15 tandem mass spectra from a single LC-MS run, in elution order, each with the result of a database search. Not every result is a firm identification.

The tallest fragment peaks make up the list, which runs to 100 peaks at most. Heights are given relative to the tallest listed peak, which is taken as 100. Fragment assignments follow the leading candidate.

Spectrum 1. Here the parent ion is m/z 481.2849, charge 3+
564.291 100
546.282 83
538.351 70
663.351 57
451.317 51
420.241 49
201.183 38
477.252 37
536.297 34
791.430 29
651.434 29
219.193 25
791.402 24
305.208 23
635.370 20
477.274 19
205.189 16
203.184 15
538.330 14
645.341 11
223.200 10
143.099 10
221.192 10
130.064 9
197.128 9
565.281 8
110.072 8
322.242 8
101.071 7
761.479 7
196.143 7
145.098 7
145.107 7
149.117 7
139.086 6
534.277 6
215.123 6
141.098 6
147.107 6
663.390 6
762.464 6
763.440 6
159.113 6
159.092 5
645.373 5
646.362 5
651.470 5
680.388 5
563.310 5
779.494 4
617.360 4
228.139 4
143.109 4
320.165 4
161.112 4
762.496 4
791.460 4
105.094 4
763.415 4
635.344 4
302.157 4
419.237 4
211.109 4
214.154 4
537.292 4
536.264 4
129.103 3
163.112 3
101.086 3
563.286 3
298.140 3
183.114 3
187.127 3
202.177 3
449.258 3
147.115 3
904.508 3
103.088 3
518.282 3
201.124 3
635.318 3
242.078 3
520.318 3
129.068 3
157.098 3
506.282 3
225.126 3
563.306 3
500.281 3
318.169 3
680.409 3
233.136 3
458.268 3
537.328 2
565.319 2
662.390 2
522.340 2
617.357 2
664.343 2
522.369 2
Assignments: [(451.317, "y1 +K(itraq8)"), (538.351, "y2 +S"), (651.434, "y3 +L"), (779.494, "y4 +Q"), (420.241, "b1 +(itraq8)-D"), (477.252, "b2 +G"), (564.291, "b3 +S"), (663.351, "b4 +V"), (791.430, "b5 +Q"), (904.508, "b6 +L"), (761.479, "y4-H2O"), (762.464, "y4-NH3"), (546.282, "b3-H2O"), (645.341, "b4-H2O"), (449.258, "a2"), (536.297, "a3"), (635.370, "a4"), (183.114, "int. LS-H2O"), (201.124, "int. LS"), (101.071, "imm. Q")]
Match: (itraq8)-DGSVQLSK(itraq8)
Confidence: 99%
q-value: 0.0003; Residues whose order the peaks leave open: none

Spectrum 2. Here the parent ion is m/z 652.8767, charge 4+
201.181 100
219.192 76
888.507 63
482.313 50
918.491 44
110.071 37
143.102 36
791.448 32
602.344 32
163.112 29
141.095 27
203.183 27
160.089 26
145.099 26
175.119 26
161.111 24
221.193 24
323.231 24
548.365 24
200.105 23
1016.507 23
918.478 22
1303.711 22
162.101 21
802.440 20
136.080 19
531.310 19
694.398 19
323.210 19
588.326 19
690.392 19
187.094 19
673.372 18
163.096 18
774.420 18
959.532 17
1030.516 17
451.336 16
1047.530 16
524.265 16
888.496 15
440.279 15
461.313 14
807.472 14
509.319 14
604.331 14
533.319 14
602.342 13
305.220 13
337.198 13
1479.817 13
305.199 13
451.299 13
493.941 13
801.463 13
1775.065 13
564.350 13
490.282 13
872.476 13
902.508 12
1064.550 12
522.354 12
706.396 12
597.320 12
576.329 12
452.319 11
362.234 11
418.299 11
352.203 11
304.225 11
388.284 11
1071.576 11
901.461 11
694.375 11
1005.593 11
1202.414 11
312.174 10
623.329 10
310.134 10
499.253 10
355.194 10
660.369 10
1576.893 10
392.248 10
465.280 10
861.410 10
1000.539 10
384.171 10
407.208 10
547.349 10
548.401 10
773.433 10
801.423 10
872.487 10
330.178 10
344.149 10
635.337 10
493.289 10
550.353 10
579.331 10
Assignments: [(548.365, "y2 +PK(itraq8)"), (564.350, "y9^3"), (706.396, "b3 +(itraq8)-MRN"), (918.478, "b5 +PD"), (1047.530, "b6 +E"), (524.265, "b6^2"), (1479.817, "b7 +K(itraq8)"), (493.941, "b7^3"), (1576.893, "b8 +P"), (902.508, "y5-NH3"), (901.461, "b5-NH3")]
Match: (itraq8)-MRNPDEK(itraq8)PILEEPK(itraq8)
Confidence: 55%
Lower-ranked matches: (itraq8)-MRNPDEK(itraq8)PLLEEPK(itraq8), probability 30%
I/L variants: identical fragment masses.

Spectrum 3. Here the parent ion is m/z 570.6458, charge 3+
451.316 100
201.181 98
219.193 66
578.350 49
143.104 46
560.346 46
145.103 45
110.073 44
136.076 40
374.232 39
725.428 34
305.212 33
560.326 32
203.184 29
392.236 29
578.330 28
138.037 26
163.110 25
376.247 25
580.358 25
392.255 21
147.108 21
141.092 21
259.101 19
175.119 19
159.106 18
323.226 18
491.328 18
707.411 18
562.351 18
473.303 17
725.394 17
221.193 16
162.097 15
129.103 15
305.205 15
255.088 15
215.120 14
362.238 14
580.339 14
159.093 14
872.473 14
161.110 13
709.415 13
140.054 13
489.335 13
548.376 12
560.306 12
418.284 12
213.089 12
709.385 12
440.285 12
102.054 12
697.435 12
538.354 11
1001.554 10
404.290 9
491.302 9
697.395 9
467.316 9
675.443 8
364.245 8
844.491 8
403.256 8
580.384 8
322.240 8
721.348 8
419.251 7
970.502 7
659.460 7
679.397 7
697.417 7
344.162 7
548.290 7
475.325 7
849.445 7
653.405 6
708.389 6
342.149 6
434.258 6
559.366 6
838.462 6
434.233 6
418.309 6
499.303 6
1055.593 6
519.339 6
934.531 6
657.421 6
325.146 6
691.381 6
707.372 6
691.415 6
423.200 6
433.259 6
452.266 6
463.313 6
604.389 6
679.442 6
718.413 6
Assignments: [(451.316, "y1 +K(itraq8)"), (580.358, "y2 +E"), (709.415, "y3 +E"), (838.462, "y4 +E"), (392.255, "b1 +(itraq8)-S"), (578.350, "b3 +VS"), (725.428, "b4 +F"), (872.473, "b5 +F"), (562.351, "y2-H2O"), (691.381, "y3-H2O"), (473.303, "b2-H2O"), (560.326, "b3-H2O"), (707.411, "b4-H2O"), (364.245, "a1"), (463.313, "a2"), (844.491, "a5"), (102.054, "imm. E")]
Match: (itraq8)-SVSFFEEEK(itraq8)
Confidence: 99%
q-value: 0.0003; Residues whose order the peaks leave open: V2-S3

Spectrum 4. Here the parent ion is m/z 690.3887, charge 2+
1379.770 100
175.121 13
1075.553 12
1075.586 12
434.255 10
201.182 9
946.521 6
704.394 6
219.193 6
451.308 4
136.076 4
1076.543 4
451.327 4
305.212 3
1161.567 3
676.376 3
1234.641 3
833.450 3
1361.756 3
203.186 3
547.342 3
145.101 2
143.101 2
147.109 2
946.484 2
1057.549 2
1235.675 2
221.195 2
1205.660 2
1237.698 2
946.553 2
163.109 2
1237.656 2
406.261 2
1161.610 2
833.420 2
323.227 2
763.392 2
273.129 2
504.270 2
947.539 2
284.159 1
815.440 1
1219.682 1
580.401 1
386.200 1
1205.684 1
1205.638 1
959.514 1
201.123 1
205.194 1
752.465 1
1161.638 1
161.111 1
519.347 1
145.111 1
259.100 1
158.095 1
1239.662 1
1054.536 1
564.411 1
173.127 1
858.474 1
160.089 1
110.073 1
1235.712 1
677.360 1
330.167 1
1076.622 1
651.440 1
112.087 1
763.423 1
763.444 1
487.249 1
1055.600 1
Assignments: [(175.121, "y1 +R"), (504.270, "y4 +TLD"), (704.394, "y6 +SL"), (833.450, "y7 +E"), (946.521, "y8 +L"), (434.255, "b1 +(itraq8)-E"), (547.342, "b2 +L"), (676.376, "b3 +E"), (763.423, "b4 +S"), (1205.660, "b8"), (158.095, "y1-NH3"), (386.200, "y3-NH3"), (487.249, "y4-NH3"), (815.440, "y7-H2O"), (858.474, "b5-H2O"), (406.261, "a1"), (519.347, "a2"), (1379.770, "parent"), (112.087, "imm. R-NH3"), (305.212, "intact tag")]
Match: (itraq8)-ELESLTLDR
Confidence: 99%
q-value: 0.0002; Residues whose order the peaks leave open: T6-D8

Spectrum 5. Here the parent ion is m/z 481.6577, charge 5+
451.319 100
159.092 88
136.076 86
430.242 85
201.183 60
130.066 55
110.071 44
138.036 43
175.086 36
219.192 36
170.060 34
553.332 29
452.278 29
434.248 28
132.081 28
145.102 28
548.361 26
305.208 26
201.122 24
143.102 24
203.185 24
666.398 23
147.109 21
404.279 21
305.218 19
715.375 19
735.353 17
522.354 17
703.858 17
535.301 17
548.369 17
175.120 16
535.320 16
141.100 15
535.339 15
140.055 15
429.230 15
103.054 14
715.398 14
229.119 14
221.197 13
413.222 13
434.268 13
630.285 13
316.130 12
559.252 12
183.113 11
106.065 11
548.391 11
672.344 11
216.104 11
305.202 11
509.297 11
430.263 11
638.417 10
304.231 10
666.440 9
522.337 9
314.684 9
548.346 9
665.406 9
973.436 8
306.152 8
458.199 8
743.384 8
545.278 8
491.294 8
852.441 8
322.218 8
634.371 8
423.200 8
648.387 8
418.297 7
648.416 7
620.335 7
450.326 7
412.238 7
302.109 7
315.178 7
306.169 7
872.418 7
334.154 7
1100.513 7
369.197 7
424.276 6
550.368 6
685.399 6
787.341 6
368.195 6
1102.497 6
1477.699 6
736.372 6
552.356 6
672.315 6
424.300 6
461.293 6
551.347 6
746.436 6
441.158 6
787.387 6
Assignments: [(451.319, "y1 +K(itraq8)"), (522.354, "y2 +A"), (434.248, "b1 +(itraq8)-E"), (620.335, "b2 +W"), (735.353, "b3 +D"), (703.858, "b9^2"), (1477.699, "b10 +A"), (787.387, "b11-NH3^2"), (315.178, "int. TGR"), (458.199, "int. GRED"), (136.076, "imm. Y"), (159.092, "imm. W")]
Match: (itraq8)-EWDITGREDAIEYAK(itraq8)
Confidence: 99%
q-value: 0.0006; Residues whose order the peaks leave open: I4-D9, I11-Y13

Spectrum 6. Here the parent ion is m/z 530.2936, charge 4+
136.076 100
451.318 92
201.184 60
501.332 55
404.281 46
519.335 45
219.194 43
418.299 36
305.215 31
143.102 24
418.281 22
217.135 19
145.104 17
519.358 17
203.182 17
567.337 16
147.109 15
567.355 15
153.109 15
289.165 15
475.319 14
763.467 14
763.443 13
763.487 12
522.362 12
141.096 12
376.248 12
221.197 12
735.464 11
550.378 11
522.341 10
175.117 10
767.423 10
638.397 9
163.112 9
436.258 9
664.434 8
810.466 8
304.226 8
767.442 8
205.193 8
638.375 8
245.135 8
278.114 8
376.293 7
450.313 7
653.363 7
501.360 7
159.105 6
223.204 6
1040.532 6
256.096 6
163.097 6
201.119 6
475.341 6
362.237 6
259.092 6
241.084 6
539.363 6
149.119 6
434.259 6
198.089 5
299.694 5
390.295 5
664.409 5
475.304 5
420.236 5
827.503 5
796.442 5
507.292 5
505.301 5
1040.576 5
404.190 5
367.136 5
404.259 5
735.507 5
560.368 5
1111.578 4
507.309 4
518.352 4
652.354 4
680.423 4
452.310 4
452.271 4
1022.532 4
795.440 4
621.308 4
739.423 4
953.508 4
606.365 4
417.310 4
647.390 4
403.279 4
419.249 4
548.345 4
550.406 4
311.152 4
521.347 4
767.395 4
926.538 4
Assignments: [(451.318, "y1 +K(itraq8)"), (522.362, "y2 +A"), (680.423, "y4 +SA"), (795.440, "y5 +D"), (404.281, "b1 +(itraq8)-V"), (567.337, "b2 +Y"), (638.375, "b3 +A"), (767.423, "b4 +E"), (1040.532, "b7 +EGS"), (1111.578, "b8 +A"), (767.395, "y13-H2O^2"), (376.293, "a1"), (136.076, "imm. Y"), (305.215, "intact tag")]
Match: (itraq8)-VYAEEGSAVLDSAAK(itraq8)
Confidence: 99%
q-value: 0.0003; Residues whose order the peaks leave open: E5-S7, V9-L10, S12-A13

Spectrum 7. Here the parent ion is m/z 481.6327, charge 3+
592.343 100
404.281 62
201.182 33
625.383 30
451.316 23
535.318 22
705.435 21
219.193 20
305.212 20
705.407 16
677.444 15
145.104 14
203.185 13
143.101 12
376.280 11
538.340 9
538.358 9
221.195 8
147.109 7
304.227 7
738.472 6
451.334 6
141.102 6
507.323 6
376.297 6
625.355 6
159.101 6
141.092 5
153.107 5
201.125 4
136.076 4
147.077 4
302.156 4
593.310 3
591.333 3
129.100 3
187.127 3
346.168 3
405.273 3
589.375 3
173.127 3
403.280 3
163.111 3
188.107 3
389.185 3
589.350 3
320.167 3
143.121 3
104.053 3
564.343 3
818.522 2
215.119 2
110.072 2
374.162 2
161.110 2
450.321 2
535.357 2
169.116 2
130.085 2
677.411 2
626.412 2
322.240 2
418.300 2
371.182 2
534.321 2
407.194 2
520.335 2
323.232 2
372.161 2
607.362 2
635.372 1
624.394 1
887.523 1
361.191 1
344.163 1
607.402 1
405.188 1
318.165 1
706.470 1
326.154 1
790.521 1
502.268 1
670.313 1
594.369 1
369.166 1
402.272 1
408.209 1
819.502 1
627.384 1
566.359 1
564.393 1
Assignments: [(451.316, "y1 +K(itraq8)"), (538.358, "y2 +S"), (625.383, "y3 +S"), (738.472, "y4 +I"), (404.281, "b1 +(itraq8)-V"), (535.318, "b2 +M"), (592.343, "b3 +G"), (705.435, "b4 +I"), (818.522, "b5 +I"), (520.335, "y2-H2O"), (607.362, "y3-H2O"), (887.523, "b6-H2O"), (376.280, "a1"), (507.323, "a2"), (564.343, "a3"), (790.521, "a5"), (173.127, "int. IS-CO"), (201.125, "int. IS"), (302.156, "int. MGI"), (104.053, "imm. M"), (305.212, "intact tag")]
Match: (itraq8)-VMGIISSK(itraq8)
Confidence: 99%
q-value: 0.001; Residues whose order the peaks leave open: none

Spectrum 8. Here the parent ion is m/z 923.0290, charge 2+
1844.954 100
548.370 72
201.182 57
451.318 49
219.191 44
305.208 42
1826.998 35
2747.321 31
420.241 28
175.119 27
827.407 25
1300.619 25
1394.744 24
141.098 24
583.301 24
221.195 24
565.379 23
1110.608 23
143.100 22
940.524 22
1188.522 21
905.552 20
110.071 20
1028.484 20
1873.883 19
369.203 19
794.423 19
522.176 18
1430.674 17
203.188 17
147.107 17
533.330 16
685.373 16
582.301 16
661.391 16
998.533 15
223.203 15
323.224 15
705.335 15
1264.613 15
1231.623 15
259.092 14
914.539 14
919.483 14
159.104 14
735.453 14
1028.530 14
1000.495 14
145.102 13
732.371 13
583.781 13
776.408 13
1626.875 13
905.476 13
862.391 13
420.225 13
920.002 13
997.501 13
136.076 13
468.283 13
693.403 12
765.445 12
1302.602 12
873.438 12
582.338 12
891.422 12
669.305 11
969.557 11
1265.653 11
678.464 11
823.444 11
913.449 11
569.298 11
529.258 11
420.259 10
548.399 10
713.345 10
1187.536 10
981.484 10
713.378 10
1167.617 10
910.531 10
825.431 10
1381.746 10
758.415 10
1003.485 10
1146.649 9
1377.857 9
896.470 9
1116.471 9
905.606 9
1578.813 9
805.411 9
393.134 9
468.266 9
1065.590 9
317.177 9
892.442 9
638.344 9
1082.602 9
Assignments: [(451.318, "y1 +K(itraq8)"), (735.453, "y4 +GLN"), (468.283, "b1 +(itraq8)-Y"), (827.407, "b4 +NMN"), (997.501, "b6 +LG"), (1110.608, "b7 +L"), (1167.617, "b8 +G"), (1394.744, "b10 +LN"), (685.373, "a3"), (1082.602, "a7"), (136.076, "imm. Y")]
Match: (itraq8)-YNMNLGLGLNK(itraq8)
Confidence: 90%
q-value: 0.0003; Residues whose order the peaks leave open: N2-N4, L5-G6, L9-N10

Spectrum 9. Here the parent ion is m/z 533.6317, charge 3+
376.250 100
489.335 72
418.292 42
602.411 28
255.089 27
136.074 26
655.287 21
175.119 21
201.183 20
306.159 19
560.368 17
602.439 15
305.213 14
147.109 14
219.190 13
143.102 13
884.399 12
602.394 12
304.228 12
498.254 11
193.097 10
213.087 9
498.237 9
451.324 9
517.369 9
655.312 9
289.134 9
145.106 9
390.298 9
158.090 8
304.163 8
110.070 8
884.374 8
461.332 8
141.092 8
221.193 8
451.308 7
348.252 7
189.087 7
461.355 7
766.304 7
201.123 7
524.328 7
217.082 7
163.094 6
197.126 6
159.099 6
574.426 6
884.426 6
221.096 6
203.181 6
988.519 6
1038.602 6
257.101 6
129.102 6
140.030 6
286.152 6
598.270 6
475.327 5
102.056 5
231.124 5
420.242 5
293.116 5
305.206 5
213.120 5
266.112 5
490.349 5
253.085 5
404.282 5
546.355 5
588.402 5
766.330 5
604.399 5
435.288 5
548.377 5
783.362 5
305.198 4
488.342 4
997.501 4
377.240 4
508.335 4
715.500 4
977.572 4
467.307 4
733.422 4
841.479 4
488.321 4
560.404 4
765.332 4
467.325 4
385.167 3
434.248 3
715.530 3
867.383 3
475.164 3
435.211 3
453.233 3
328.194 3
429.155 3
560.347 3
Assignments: [(175.119, "y1 +R"), (306.159, "y2 +M"), (598.270, "y4 +YE"), (655.287, "y5 +G"), (884.399, "y7 +TQ"), (376.250, "b1 +(itraq8)-A"), (489.335, "b2 +I"), (602.411, "b3 +L"), (715.500, "b4 +L"), (158.090, "y1-NH3"), (289.134, "y2-NH3"), (765.332, "y6-H2O"), (766.330, "y6-NH3"), (867.383, "y7-NH3"), (348.252, "a1"), (461.332, "a2"), (574.426, "a3"), (102.056, "imm. E"), (136.074, "imm. Y"), (305.213, "intact tag")]
Match: (itraq8)-AILLTQGYEMR
Confidence: 99%
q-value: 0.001; Residues whose order the peaks leave open: T5-Q6, Y8-E9

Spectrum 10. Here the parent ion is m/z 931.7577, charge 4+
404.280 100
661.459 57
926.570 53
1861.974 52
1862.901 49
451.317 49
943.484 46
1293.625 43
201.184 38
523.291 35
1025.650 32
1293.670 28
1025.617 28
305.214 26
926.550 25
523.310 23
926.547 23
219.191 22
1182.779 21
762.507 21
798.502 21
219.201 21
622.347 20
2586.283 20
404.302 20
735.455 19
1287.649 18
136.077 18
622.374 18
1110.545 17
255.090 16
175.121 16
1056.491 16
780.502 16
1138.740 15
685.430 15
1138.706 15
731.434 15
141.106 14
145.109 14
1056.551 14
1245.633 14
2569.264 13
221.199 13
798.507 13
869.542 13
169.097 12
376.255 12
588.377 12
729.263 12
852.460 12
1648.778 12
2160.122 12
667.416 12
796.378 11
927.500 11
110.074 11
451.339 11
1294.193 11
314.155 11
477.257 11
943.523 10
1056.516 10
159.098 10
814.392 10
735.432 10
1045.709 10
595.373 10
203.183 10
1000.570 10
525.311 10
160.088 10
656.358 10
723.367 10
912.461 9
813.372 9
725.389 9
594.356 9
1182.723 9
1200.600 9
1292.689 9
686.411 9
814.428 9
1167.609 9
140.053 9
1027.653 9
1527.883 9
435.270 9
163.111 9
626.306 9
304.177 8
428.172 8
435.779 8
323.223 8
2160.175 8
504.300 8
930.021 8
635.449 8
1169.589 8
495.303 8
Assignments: [(451.317, "y1 +K(itraq8)"), (661.459, "y3 +PL"), (762.507, "y4 +T"), (1045.709, "y7 +GLL"), (495.303, "y11^3"), (2586.283, "y22"), (1293.625, "y22^2"), (404.280, "b1 +(itraq8)-V"), (685.430, "b4 +PPS"), (798.502, "b5 +I"), (869.542, "b6 +A"), (926.570, "b7 +G"), (1025.617, "b8 +V"), (1138.706, "b9 +I"), (1200.600, "y20-H2O^2"), (2569.264, "y22-NH3"), (667.416, "b4-H2O"), (780.502, "b5-H2O"), (927.500, "parent-NH3^4"), (523.291, "int. PPSIAG"), (110.074, "imm. H"), (305.214, "intact tag")]
Match: (itraq8)-VPPSIAGVIPASGDDADMENMGIHGLLTPLK(itraq8)
Confidence: 90%
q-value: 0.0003; Residues whose order the peaks leave open: P2-S4, P10-N20, M21-H24, G25-L27, P29-L30

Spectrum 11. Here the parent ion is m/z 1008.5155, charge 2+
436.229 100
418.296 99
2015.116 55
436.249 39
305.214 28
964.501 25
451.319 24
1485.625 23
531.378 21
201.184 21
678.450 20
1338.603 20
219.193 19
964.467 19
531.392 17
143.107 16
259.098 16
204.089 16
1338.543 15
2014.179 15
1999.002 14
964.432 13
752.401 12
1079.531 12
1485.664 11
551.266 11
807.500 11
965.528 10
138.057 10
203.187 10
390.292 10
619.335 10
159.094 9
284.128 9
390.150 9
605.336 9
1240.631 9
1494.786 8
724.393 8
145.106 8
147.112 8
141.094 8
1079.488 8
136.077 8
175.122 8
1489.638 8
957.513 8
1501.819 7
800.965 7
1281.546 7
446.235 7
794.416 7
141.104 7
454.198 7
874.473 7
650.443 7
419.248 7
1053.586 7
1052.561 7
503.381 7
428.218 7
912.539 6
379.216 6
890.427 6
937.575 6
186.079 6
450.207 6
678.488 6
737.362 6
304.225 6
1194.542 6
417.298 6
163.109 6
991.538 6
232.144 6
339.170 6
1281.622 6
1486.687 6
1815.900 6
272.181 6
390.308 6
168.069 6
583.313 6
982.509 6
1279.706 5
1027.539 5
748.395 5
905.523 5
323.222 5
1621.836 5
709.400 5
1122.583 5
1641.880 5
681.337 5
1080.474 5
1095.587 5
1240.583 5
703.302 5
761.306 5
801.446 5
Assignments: [(175.122, "y1 +R"), (232.144, "y2 +G"), (379.216, "y3 +F"), (436.229, "y4 +G"), (551.266, "y5 +D"), (964.467, "y8 +NLW"), (1079.488, "y9 +D"), (1281.546, "y11 +SD"), (1485.625, "y13 +FG"), (418.296, "b1 +(itraq8)-I"), (531.378, "b2 +L"), (678.450, "b3 +F"), (1052.561, "b7"), (1279.706, "b9 +NL"), (390.308, "a1"), (503.381, "a2"), (650.443, "a3"), (159.094, "imm. W"), (305.214, "intact tag")]
Match: (itraq8)-ILFGSDDNLWDGFGR
Confidence: 99%
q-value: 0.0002; Residues whose order the peaks leave open: S5-D6, N8-L9

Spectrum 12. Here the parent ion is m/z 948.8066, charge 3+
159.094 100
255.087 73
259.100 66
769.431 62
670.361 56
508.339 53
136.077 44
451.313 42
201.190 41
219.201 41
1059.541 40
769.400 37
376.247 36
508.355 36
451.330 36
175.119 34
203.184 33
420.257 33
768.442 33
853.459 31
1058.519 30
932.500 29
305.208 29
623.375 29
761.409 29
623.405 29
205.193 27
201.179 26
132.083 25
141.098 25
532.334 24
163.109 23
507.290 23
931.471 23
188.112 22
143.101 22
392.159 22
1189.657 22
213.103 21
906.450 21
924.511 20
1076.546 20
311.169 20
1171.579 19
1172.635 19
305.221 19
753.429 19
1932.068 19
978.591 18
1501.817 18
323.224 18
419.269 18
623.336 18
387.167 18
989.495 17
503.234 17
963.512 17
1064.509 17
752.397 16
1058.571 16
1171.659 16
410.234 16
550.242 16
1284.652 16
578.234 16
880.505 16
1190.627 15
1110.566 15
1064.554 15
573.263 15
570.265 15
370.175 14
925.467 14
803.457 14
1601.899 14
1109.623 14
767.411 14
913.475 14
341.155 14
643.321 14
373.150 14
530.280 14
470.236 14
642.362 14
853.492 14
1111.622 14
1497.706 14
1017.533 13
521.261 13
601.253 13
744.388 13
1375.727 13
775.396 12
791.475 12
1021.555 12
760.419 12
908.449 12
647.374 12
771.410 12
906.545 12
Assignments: [(451.313, "y1 +K(itraq8)"), (508.339, "y2 +G"), (376.247, "b1 +(itraq8)-A"), (507.290, "b2 +M"), (670.361, "b3 +Y"), (769.431, "b4 +V"), (932.500, "b5 +Y"), (989.495, "b6 +G"), (1076.546, "b7 +S"), (1375.727, "b9 +IW"), (1058.519, "b7-H2O"), (642.362, "a3"), (373.150, "int. WDA"), (136.077, "imm. Y"), (159.094, "imm. W")]
Match: (itraq8)-AMYVYGSIWDASSWATENGK(itraq8)
Confidence: 99%
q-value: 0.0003; Residues whose order the peaks leave open: I8-W9, D10-N18

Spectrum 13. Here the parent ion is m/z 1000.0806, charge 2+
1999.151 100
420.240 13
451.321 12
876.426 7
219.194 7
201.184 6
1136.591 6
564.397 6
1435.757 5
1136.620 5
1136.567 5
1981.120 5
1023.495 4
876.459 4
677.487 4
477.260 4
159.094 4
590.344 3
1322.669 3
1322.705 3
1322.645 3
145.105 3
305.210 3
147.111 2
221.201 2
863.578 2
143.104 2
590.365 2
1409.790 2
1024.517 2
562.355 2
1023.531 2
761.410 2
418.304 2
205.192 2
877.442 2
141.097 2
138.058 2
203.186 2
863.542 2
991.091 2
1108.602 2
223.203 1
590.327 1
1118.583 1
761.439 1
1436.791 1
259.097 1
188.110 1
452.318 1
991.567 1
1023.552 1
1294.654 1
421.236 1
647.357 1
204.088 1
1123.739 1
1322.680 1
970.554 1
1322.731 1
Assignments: [(451.321, "y1 +K(itraq8)"), (564.397, "y2 +L"), (677.487, "y3 +L"), (863.578, "y4 +W"), (1123.739, "y6 +FL"), (562.355, "y6^2"), (1409.790, "y9 +GND"), (420.240, "b1 +(itraq8)-D"), (477.260, "b2 +G"), (590.344, "b3 +L"), (647.357, "b4 +G"), (761.410, "b5 +N"), (876.426, "b6 +D"), (1023.495, "b7 +F"), (1136.591, "b8 +L"), (1322.669, "b9 +W"), (1435.757, "b10 +L"), (1118.583, "b8-H2O"), (1108.602, "a8"), (991.091, "parent-H2O^2"), (991.567, "parent-NH3^2"), (1999.151, "parent"), (159.094, "imm. W"), (305.210, "intact tag")]
Match: (itraq8)-DGLGNDFLWLLK(itraq8)
Confidence: 99%
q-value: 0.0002; Residues whose order the peaks leave open: none

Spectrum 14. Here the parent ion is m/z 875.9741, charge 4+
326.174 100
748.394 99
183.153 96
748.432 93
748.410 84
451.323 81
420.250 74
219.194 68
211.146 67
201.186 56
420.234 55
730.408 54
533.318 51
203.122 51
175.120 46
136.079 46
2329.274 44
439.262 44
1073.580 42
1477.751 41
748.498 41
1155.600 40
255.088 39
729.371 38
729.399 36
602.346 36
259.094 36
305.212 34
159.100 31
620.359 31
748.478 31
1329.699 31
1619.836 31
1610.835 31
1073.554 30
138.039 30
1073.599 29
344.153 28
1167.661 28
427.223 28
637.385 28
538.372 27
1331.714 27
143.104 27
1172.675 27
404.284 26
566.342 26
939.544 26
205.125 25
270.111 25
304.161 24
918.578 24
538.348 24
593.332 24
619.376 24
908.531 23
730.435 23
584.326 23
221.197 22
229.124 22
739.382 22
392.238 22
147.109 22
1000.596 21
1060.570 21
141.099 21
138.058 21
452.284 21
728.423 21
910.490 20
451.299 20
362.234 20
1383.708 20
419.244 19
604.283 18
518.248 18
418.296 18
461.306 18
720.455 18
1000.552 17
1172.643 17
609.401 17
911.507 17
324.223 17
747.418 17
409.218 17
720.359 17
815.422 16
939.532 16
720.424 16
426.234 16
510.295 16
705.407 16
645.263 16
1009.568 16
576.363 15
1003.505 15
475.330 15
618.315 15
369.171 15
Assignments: [(175.120, "y1 +R"), (304.161, "y2 +E"), (1009.568, "y6"), (584.326, "y8^2 +GT"), (1477.751, "y10 +FY"), (739.382, "y10^2"), (1619.836, "y12 +AA"), (910.490, "y14^2 +TV"), (1003.505, "y16^2 +DA"), (2329.274, "y19 +PLL"), (420.234, "b1 +(itraq8)-D"), (533.318, "b2 +L"), (620.359, "b3 +S"), (748.410, "b4 +Q"), (1073.580, "b7 +PID"), (1172.643, "b8 +V"), (602.346, "b3-H2O"), (730.408, "b4-H2O"), (1155.600, "b8-NH3"), (392.238, "a1"), (720.424, "a4"), (426.234, "int. LSQP"), (510.295, "int. PLLDA"), (305.212, "intact tag")]
Match: (itraq8)-DLSQPIDVPLLDATVAAFYGTGSK(itraq8)EER
Confidence: 99%
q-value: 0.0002; Residues whose order the peaks leave open: P5-D7, P9-L11, D12-A13, T14-V15, F18-Y19, G20-T21, G22-E25

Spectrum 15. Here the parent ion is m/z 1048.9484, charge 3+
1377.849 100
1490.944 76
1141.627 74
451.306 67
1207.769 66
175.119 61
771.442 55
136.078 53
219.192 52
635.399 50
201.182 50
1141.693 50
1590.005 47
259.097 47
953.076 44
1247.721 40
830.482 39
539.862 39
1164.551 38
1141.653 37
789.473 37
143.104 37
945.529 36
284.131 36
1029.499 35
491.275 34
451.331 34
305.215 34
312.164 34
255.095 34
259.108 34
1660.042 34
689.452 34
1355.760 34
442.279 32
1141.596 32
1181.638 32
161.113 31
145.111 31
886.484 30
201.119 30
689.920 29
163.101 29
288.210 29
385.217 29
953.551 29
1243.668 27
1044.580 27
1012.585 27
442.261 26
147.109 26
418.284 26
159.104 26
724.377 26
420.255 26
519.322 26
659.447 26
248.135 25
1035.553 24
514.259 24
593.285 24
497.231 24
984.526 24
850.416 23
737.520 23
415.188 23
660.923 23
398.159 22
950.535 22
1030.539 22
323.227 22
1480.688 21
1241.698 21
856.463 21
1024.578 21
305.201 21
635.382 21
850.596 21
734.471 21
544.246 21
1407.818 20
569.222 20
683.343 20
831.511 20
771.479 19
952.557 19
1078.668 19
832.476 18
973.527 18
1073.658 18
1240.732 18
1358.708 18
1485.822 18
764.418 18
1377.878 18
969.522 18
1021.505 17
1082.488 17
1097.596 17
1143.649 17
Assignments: [(175.119, "y1 +R"), (442.279, "y4 +PLG"), (830.482, "y7 +QFL"), (945.529, "y8 +D"), (1044.580, "y9 +V"), (1141.627, "y10 +P"), (969.522, "y18^2"), (737.520, "b1 +(itraq8)-K(itraq8)"), (850.596, "b2 +L"), (539.862, "b4^2 +LD"), (1207.769, "b5 +E"), (660.923, "b6^2 +L"), (1377.849, "b7 +G"), (1490.944, "b8 +I"), (1590.005, "b9 +V"), (953.076, "b12^2 +AED"), (305.215, "intact tag")]
Match: (itraq8)-K(itraq8)LLDELGIVAEDVPVDQFLPLGR
Confidence: 99%
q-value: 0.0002; Residues whose order the peaks leave open: L3-D4, A10-D12, Q17-L19, P20-G22

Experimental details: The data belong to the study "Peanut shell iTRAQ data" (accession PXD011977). organism=Arachis hypogaea. Recorded for this sample: run type: fraction series; material: shell; extract: high-pH reversed-phase peptide fraction; itraq channels: mixed treatment conditions. The digest was prepared with trypsin. Acquired on TripleTOF 5600.